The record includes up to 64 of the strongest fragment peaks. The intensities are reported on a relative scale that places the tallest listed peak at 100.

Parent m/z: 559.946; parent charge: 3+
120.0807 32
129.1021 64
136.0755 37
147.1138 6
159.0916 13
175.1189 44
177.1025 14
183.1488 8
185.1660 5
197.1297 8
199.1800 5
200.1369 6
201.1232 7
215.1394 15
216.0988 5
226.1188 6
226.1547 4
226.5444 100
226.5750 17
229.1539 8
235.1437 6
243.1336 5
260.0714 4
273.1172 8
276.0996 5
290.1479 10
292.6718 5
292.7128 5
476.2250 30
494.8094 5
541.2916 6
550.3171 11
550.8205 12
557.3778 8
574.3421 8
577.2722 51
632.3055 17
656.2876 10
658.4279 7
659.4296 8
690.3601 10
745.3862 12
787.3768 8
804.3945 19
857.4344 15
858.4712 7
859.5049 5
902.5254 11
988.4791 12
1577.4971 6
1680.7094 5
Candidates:
1. GFKPSDLENITWDR | 0.99
Molecular formula: C75H112N20O24; Monoisotopic mass: 1676.8158 Da; Source protein: Sugar ABC transporter substrate-binding protein (CBS1_03595, A0ABX5QR18); Protein positions: 154-167; Species: Fervidobacterium changbaicum; Precursor neutral mass: 1676.816 Da; Cleavage: one end was not made by the enzyme
Fragment assignments:
120.0807 32 imm. F
129.1021 64 ?
136.0755 37 ?
147.1138 6 ?
159.0916 13 imm. W
175.1189 44 y1
177.1025 14 a2
183.1488 8 ?
185.1660 5 ?
197.1297 8 ?
199.1800 5 ?
200.1369 6 ?
201.1232 7 ?
215.1394 15 ?
216.0988 5 ?
226.1188 6 ?
226.1547 4 ?
226.5444 100 ?
226.5750 17 ?
229.1539 8 ?
235.1437 6 ?
243.1336 5 ?
260.0714 4 ?
273.1172 8 y2-NH3
276.0996 5 ?
290.1479 10 y2
292.6718 5 ?
292.7128 5 ?
476.2250 30 y3
494.8094 5 ?
541.2916 6 ?
550.3171 11 ?
550.8205 12 ?
557.3778 8 ?
574.3421 8 ?
577.2722 51 y4
632.3055 17 b6
656.2876 10 PSDLEN internal
658.4279 7 ?
659.4296 8 ?
690.3601 10 y5
745.3862 12 b7
787.3768 8 y6-NH3
804.3945 19 y6
857.4344 15 ?
858.4712 7 ?
859.5049 5 ?
902.5254 11 ?
988.4791 12 b9
1577.4971 6 ?
1680.7094 5 ?

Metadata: Sampled organism(s): Fervidobacterium changbaicum. The proteins had been digested by trypsin. Run on Orbitrap Exploris 480.